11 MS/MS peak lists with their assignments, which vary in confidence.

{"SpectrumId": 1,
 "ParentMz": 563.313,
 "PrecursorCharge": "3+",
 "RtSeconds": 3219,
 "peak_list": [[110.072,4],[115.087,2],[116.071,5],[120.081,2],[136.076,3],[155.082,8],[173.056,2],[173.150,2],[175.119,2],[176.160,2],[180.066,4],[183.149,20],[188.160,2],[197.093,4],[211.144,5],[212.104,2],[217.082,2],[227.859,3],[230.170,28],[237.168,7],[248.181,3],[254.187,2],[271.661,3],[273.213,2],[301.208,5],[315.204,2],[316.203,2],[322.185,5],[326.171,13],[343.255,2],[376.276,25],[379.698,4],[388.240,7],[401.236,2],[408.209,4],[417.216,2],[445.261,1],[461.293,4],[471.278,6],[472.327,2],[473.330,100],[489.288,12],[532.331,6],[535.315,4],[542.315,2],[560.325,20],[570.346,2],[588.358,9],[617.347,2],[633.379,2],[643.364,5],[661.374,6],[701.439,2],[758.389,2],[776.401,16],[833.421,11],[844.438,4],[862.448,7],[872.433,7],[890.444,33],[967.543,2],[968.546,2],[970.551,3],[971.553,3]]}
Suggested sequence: (+229.16)-ASTATDGGPLDPK(+229.16) (0.99)
Taxon: Drosophila melanogaster
Explained peaks:
m/z 376.276: y1
m/z 473.330: y2
m/z 237.168: y2^2+
m/z 588.358: y3
m/z 701.439: y4
m/z 301.208: b1
m/z 388.240: b2
m/z 489.288: b3
m/z 560.325: b4
m/z 661.374: b5
m/z 776.401: b6
m/z 833.421: b7
m/z 890.444: b8
m/z 570.346: y3-18
m/z 471.278: b3-18
m/z 542.315: b4-18
m/z 643.364: b5-18
m/z 758.389: b6-18
m/z 872.433: b8-18
m/z 273.213: a1
m/z 461.293: a3
m/z 532.331: a4
m/z 633.379: a5
m/z 862.448: a8
m/z 155.082: int GP
m/z 173.056: int DG
m/z 183.149: int PL-28
m/z 211.144: int PL
m/z 212.104: int GGP
m/z 217.082: int TD
m/z 326.171: int PLD
m/z 230.170: cleaved tag

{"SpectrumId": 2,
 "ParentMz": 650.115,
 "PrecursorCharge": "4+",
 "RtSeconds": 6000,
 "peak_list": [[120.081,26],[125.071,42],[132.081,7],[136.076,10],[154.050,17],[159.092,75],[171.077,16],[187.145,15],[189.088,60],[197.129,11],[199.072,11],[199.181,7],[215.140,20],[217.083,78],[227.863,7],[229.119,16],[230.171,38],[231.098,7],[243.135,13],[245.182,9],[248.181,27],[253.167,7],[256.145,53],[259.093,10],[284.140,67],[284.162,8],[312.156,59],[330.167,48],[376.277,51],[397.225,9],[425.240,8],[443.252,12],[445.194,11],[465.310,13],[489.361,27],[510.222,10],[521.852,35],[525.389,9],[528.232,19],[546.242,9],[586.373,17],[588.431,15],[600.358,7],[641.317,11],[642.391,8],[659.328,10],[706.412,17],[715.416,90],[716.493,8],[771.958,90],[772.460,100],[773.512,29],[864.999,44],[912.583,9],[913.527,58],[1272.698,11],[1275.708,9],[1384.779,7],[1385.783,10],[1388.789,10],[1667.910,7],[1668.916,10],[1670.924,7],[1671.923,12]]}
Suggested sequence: SELDTLIPWLEEELRGQVIK(+229.16) (0.99)
Taxon: Drosophila melanogaster
Explained peaks:
m/z 376.277: y1
m/z 489.361: y2
m/z 245.182: y2^2+
m/z 588.431: y3
m/z 716.493: y4
m/z 773.512: y5
m/z 465.310: y6^2+
m/z 521.852: y7^2+
m/z 586.373: y8^2+
m/z 715.416: y10^2+
m/z 771.958: y11^2+
m/z 864.999: y12^2+
m/z 913.527: y13^2+
m/z 217.083: b2
m/z 330.167: b3
m/z 445.194: b4
m/z 546.242: b5
m/z 659.328: b6
m/z 912.583: y6-17
m/z 706.412: y10-18^2+
m/z 199.072: b2-18
m/z 312.156: b3-18
m/z 528.232: b5-18
m/z 641.317: b6-18
m/z 189.088: a2
m/z 187.145: int TL-28
m/z 197.129: int TL-18
m/z 215.140: int TL
m/z 229.119: int LD
m/z 231.098: int EE-28
m/z 243.135: int EL
m/z 256.145: int PW-28
m/z 259.093: int EE
m/z 284.140: int PW
m/z 397.225: int IPW
m/z 443.252: int LDTL
m/z 159.092: Imm-W
m/z 230.171: cleaved tag
m/z 772.460: y11^2+ isotope

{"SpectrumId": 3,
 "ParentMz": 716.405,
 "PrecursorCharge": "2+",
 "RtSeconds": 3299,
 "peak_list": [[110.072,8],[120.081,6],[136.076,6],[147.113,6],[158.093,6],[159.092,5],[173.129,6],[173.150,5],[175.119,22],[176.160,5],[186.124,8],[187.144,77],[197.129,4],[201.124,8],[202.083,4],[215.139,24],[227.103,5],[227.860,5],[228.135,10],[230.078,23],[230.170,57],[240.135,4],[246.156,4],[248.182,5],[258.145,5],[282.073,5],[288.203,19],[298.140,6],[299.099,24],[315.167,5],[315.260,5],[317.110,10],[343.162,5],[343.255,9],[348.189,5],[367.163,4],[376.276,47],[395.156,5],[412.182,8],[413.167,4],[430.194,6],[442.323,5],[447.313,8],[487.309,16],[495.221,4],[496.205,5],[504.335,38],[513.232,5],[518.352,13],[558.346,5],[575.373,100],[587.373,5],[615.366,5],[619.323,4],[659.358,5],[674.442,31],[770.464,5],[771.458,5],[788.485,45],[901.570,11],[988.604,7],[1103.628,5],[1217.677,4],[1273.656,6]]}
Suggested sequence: TLNDSLNVAQK(+229.16) (0.99)
Taxon: Drosophila melanogaster
Explained peaks:
m/z 376.276: y1
m/z 504.335: y2
m/z 575.373: y3
m/z 674.442: y4
m/z 788.485: y5
m/z 901.570: y6
m/z 988.604: y7
m/z 1103.628: y8
m/z 1217.677: y9
m/z 215.139: b2
m/z 487.309: y2-17
m/z 558.346: y3-17
m/z 771.458: y5-17
m/z 197.129: b2-18
m/z 513.232: b5-18
m/z 187.144: a2
m/z 173.129: int SL-28
m/z 201.124: int SL
m/z 202.083: int ND-28
m/z 228.135: int LN
m/z 230.078: int ND
m/z 299.099: int NDS-18
m/z 315.167: int SLN
m/z 317.110: int NDS
m/z 343.162: int LND
m/z 430.194: int LNDS
m/z 230.170: cleaved tag

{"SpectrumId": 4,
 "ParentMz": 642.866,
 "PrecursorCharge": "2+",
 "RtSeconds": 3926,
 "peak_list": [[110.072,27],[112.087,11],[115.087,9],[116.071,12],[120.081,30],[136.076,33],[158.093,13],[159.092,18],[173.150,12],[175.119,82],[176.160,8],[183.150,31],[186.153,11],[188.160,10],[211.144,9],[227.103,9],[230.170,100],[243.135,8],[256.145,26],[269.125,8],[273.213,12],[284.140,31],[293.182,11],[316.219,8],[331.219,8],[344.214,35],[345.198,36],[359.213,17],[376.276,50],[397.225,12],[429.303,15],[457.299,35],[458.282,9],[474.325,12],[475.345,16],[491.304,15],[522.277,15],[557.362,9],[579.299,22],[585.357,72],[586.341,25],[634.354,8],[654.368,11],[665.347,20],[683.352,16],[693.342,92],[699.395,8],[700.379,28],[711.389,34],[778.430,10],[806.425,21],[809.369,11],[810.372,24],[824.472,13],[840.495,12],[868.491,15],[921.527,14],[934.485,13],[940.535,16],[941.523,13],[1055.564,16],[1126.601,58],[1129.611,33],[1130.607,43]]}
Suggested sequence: (+229.16)-NIQPWLQ(+0.98)R (0.98)
Taxon: Drosophila melanogaster
Explained peaks:
m/z 175.119: y1
m/z 700.379: y5
m/z 941.523: y7
m/z 344.214: b1
m/z 457.299: b2
m/z 585.357: b3
m/z 868.491: b5
m/z 158.093: y1-17
m/z 683.352: y5-17
m/z 316.219: a1
m/z 429.303: a2
m/z 557.362: a3
m/z 840.495: a5
m/z 634.354: prec-17^2+
m/z 397.225: int PWL
m/z 112.087: Imm-R-17
m/z 159.092: Imm-W
m/z 230.170: cleaved tag

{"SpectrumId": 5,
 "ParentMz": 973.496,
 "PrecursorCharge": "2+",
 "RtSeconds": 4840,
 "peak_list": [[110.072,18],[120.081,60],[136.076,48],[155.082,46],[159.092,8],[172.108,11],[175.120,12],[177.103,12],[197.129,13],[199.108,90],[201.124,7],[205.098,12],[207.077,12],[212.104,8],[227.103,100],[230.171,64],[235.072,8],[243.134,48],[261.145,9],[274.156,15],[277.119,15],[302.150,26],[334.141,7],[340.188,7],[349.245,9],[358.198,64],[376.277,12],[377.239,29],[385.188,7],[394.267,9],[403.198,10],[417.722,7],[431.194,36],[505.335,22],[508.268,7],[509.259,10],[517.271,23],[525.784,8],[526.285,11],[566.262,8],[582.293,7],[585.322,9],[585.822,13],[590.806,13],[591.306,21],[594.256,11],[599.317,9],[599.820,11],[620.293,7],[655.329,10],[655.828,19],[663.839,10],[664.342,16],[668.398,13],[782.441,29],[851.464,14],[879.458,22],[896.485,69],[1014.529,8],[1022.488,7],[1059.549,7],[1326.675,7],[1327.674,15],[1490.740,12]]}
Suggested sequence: FK(+229.16)YNNPGFEYVPEL (0.99)
Taxon: Drosophila melanogaster
Explained peaks:
m/z 261.145: y2
m/z 358.198: y3
m/z 505.335: b2
m/z 668.398: b3
m/z 782.441: b4
m/z 896.485: b5
m/z 525.784: b7^2+
m/z 599.317: b8^2+
m/z 1326.675: b9
m/z 663.839: b9^2+
m/z 243.134: y2-18
m/z 340.188: y3-18
m/z 879.458: b5-17
m/z 517.271: b7-17^2+
m/z 590.806: b8-17^2+
m/z 655.329: b9-17^2+
m/z 302.150: int PGF
m/z 334.141: int GFE
m/z 431.194: int PGFE
m/z 594.256: int PGFEY
m/z 120.081: Imm-F
m/z 136.076: Imm-Y
m/z 230.171: cleaved tag
m/z 599.820: b8^2+ isotope
m/z 664.342: b9^2+ isotope

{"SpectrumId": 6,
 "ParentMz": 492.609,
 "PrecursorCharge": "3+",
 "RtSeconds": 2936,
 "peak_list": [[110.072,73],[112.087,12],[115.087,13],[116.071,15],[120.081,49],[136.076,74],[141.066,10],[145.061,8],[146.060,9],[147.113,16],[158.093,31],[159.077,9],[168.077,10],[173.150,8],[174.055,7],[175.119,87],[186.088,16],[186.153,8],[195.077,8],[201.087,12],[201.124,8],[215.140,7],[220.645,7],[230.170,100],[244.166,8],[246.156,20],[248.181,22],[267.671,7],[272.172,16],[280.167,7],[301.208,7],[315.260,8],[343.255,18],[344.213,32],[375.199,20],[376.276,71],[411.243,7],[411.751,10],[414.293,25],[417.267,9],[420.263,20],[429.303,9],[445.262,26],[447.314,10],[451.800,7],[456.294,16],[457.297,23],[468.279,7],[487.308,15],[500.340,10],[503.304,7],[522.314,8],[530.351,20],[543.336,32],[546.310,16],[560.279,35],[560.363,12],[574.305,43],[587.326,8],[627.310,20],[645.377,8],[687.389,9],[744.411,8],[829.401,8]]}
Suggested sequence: (+229.16)-NTELGSDAT(-18.01)K(+229.16) (0.65); (+229.16)-NTELGSD(-18.01)ATK(+229.16) (0.20)
Taxon: Drosophila melanogaster
Explained peaks, assuming the first:
m/z 376.276: y1
m/z 530.351: y3
m/z 645.377: y4
m/z 344.213: b1
m/z 445.262: b2
m/z 574.305: b3
m/z 687.389: b4
m/z 744.411: b5
m/z 417.267: a2
m/z 546.310: a3
m/z 230.170: cleaved tag

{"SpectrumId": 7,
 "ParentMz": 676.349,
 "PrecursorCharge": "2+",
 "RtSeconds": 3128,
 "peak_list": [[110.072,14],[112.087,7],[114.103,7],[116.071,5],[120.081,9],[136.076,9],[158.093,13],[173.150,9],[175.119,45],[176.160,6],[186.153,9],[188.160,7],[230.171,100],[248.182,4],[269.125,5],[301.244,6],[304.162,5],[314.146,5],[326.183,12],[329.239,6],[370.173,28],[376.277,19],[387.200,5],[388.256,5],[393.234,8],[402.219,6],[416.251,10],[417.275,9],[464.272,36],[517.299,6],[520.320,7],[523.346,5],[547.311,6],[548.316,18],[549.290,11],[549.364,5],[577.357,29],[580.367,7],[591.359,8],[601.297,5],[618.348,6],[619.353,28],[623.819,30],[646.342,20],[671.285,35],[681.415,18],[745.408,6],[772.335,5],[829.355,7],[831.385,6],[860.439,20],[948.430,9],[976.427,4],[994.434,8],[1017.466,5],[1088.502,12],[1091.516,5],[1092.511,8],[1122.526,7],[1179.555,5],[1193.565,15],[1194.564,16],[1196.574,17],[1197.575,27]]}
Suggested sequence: (+229.16)-GDD(-18.01)GDTGFK(+229.16) (0.20); (+229.16)-GDDGD(-18.01)TGFK(+229.16) (0.20)
Explained peaks, assuming the first:
m/z 376.277: y1
m/z 523.346: y2
m/z 580.367: y3
m/z 681.415: y4
m/z 402.219: b2
m/z 671.285: b5
m/z 772.335: b6
m/z 829.355: b7
m/z 976.427: b8
m/z 948.430: a8
m/z 120.081: Imm-F
m/z 230.171: cleaved tag

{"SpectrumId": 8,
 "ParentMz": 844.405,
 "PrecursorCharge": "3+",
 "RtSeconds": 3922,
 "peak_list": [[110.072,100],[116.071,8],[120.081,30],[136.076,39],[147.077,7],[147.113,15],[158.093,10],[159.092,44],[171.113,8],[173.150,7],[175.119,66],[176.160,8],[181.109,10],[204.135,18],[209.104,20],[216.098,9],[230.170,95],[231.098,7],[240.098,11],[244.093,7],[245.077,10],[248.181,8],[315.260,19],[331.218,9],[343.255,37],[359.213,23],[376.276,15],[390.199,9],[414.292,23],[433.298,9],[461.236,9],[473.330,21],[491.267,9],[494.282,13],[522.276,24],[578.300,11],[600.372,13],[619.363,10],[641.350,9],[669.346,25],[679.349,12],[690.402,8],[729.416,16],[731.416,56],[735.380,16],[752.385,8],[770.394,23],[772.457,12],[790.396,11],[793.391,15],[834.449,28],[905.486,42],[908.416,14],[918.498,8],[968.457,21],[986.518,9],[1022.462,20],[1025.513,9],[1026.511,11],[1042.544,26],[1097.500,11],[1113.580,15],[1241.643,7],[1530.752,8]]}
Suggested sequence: (+229.16)-EYFTM(+15.99)DEQQAHAVNVAFER with an M+1 precursor (0.99)
Taxon: Drosophila melanogaster
Explained peaks:
m/z 175.119: y1
m/z 735.380: y6
m/z 834.449: y7
m/z 905.486: y8
m/z 1042.544: y9
m/z 1113.580: y10
m/z 1241.643: y11
m/z 359.213: b1
m/z 522.276: b2
m/z 669.346: b3
m/z 770.394: b4
m/z 158.093: y1-17
m/z 1025.513: y9-17
m/z 752.385: b4-18
m/z 968.457: b6-64
m/z 1097.500: b7-64
m/z 331.218: a1
m/z 494.282: a2
m/z 641.350: a3
m/z 171.113: int AV
m/z 181.109: int AH-28
m/z 209.104: int AH
m/z 245.077: int DE
m/z 110.072: Imm-H
m/z 120.081: Imm-F
m/z 136.076: Imm-Y
m/z 230.170: cleaved tag
m/z 1026.511: y9-17 isotope

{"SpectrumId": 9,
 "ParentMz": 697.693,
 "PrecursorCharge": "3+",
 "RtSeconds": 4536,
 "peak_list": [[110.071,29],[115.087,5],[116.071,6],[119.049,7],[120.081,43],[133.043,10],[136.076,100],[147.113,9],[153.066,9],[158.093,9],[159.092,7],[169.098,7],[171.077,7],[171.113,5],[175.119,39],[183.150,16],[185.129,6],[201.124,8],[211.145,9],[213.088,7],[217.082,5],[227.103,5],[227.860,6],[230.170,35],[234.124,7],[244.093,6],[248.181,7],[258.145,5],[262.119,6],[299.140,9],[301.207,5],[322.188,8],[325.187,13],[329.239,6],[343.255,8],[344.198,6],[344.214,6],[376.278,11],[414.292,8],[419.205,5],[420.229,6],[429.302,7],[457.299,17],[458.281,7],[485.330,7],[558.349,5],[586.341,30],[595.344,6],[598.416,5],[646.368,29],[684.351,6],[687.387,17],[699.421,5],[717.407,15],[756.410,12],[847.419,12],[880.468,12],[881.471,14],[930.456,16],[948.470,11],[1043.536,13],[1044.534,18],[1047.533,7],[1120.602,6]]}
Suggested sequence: (+229.16)-NLETC(+57.02)TVYYAPINFR with an M+1 precursor (0.99)
Explained peaks:
m/z 175.119: y1
m/z 322.188: y2
m/z 646.368: y5
m/z 717.407: y6
m/z 880.468: y7
m/z 1043.536: y8
m/z 344.214: b1
m/z 457.299: b2
m/z 586.341: b3
m/z 687.387: b4
m/z 847.419: b5
m/z 948.470: b6
m/z 1047.533: b7
m/z 158.093: y1-17
m/z 419.205: y3-17
m/z 930.456: b6-18
m/z 429.302: a2
m/z 558.349: a3
m/z 169.098: int AP
m/z 183.150: int PI-28
m/z 201.124: int TV
m/z 211.145: int PI
m/z 234.124: int NF-28
m/z 262.119: int NF
m/z 325.187: int PIN
m/z 120.081: Imm-F
m/z 133.043: Imm-C(cam)
m/z 136.076: Imm-Y
m/z 230.170: cleaved tag
m/z 881.471: y7 isotope
m/z 1044.534: y8 isotope

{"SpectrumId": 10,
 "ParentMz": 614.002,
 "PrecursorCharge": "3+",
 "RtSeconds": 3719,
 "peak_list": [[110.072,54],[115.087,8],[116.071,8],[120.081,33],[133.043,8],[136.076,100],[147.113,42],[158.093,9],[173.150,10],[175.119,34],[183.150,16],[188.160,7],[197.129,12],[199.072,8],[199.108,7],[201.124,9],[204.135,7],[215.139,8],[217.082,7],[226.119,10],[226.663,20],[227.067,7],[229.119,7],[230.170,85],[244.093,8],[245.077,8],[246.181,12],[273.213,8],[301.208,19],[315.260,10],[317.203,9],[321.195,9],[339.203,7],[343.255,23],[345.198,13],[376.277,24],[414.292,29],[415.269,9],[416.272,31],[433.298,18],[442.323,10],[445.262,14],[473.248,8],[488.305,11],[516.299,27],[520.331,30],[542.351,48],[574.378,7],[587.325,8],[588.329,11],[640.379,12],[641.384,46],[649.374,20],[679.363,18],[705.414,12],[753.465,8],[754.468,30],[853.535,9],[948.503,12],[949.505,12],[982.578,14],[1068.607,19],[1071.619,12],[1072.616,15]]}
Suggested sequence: (+229.16)-AIQYQDELESGK(+229.16) with an M+1 precursor (0.99)
Taxon: Drosophila melanogaster
Explained peaks:
m/z 376.277: y1
m/z 433.298: y2
m/z 520.331: y3
m/z 649.374: y4
m/z 301.208: b1
m/z 414.292: b2
m/z 542.351: b3
m/z 705.414: b4
m/z 948.503: b6
m/z 416.272: y2-17
m/z 273.213: a1
m/z 136.076: Imm-Y
m/z 230.170: cleaved tag
m/z 949.505: b6 isotope

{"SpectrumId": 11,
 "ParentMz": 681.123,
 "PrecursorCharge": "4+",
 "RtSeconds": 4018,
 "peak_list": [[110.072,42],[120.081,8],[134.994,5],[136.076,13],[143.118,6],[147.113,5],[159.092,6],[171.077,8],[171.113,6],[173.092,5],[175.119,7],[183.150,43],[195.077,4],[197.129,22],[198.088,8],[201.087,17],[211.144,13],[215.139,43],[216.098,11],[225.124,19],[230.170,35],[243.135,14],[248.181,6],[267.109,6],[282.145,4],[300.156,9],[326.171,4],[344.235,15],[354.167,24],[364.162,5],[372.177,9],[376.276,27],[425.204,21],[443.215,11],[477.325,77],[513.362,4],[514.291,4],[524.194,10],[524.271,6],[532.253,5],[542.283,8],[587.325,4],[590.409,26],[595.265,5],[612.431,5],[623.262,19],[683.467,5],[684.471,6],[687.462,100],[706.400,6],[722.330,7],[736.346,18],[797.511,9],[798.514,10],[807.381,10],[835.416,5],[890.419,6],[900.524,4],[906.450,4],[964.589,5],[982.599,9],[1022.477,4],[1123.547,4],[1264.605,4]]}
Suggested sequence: ELEAVVPEHC(+57.02)VIATNTSAIPITK(+229.16) (0.90)
Taxon: Drosophila melanogaster
Explained peaks:
m/z 376.276: y1
m/z 477.325: y2
m/z 590.409: y3
m/z 687.462: y4
m/z 344.235: y4^2+
m/z 243.135: b2
m/z 372.177: b3
m/z 443.215: b4
m/z 542.283: b5
m/z 225.124: b2-18
m/z 354.167: b3-18
m/z 425.204: b4-18
m/z 524.271: b5-18
m/z 215.139: a2
m/z 514.291: a5
m/z 143.118: int AV-28
m/z 171.113: int AV
m/z 173.092: int AT
m/z 183.150: int IP-28
m/z 197.129: int VP
m/z 198.088: int TN-18
m/z 201.087: int EA
m/z 211.144: int IP
m/z 216.098: int TN
m/z 267.109: int EH
m/z 282.145: int EAV-18
m/z 300.156: int EAV
m/z 326.171: int VPE
m/z 364.162: int PEH
m/z 524.194: int PEHC(+57.02)
m/z 623.262: int PEHC(+57.02)V
m/z 736.346: int PEHC(+57.02)VI
m/z 110.072: Imm-H
m/z 230.170: cleaved tag

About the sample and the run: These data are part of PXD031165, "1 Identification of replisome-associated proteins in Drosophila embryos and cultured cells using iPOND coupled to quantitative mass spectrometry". The sample originates from Drosophila melanogaster. iPOND (isolation of proteins on nascent DNA) coupled to TMT quantitative proteomics was used to identify replication fork-associated proteins in post-MZT Drosophila embryos and cultured S2 cells. EdU pulse-labelled samples were compared with thymidine chase controls across biological replicates multiplexed in one TMT experiment per system. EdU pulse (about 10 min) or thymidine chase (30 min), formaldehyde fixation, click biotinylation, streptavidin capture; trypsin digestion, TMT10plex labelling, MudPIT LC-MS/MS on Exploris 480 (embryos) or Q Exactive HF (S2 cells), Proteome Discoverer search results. Sample conditions: extract: iPOND streptavidin pull-down of EdU-labelled nascent chromatin; multiplexed conditions: EdU pulse and thymidine chase replicates. The enzyme used for digestion was trypsin. The experiment used HCD for fragmentation.